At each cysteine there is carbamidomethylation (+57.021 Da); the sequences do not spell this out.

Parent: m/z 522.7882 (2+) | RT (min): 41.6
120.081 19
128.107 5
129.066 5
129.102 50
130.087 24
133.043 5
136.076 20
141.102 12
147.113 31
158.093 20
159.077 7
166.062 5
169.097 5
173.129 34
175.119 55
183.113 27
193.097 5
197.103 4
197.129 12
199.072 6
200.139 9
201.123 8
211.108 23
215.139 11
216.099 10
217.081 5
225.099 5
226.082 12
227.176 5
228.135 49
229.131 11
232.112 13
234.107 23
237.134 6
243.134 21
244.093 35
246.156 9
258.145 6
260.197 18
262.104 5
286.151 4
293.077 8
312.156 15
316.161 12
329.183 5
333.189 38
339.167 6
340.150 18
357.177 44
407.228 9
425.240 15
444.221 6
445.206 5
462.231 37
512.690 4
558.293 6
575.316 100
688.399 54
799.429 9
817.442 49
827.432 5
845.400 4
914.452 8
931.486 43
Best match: INEIIESAR
Confidence in the match: 0.99
Competing matches: none close
Matched intensity: 63%
Species: Treponema denticola
Precursor neutral mass: 1043.562 Da
Peak labels: y1+ 175.119 | y2+ 246.156 | y3+ 333.189 | y4+ 462.231 | y5+ 575.316 | y6+ 688.399 | y7+ 817.442 | y8+ 931.486 | b2+ 228.135 | b3+ 357.177 | y1-NH3+ 158.093 | y2-NH3+ 229.131 | y3-NH3+ 316.161 | y4-H2O+ 444.221 | y4-NH3+ 445.206 | y5-NH3+ 558.293 | y8-NH3+ 914.452 | b2-NH3+ 211.108 | b3-H2O+ 339.167 | b3-NH3+ 340.150 | a2+ 200.139 | a3+ 329.183 | SA internal 159.077 | ES-H2O internal 199.072 | EI-CO internal 215.139 | NE-CO internal 216.099 | ES internal 217.081 | NE-H2O internal 226.082 | II internal 227.176 | EI internal 243.134 | NE internal 244.093

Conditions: The origin of the sample is Treponema denticola ATCC 35405. Conditions of this sample: strain: ATCC 35405. The peptides come from proteins digested with trypsin. Mass spectrometer: Q Exactive. Fragmentation method: HCD.